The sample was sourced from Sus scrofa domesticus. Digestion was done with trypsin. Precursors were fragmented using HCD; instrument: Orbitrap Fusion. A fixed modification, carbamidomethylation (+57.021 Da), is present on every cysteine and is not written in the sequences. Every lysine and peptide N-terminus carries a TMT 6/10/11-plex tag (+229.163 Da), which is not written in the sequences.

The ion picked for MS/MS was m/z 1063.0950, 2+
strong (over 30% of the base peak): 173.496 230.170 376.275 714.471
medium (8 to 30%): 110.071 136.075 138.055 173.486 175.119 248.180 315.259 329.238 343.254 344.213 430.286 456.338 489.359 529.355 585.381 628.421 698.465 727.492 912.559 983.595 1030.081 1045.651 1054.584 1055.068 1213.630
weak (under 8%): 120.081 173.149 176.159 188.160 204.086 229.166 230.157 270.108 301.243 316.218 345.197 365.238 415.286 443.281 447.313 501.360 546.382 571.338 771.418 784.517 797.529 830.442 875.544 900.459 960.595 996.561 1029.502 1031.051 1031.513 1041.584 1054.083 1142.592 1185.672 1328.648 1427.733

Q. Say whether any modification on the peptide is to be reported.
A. None to report.

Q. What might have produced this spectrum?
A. IIEIVDAITTTAQSHQR [confident]

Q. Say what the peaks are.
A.
- 110.071: Imm-H
- 175.119: y1
- 230.170: whole tag
- 315.259: a1
- 343.254: b1
- 456.338: b2
- 585.381: b3
- 698.465: b4
- 797.529: b5
- 912.559: b6
- 983.595: b7
- 1029.502: y9
- 1054.083: precursor-H2O^2
- 1054.584: precursor-NH3^2
- 1142.592: y10
- 1213.630: y11
- 1328.648: y12
- 1427.733: y13
Probable co-eluting peptide: VTVVVGASQDIIPQLK (2+, m/z 1063.15): y1 376.275, b2 430.286, y2 489.359, b3 529.355, b4 628.421, y4 714.471, b5 727.492, b6 784.517, b10 1185.672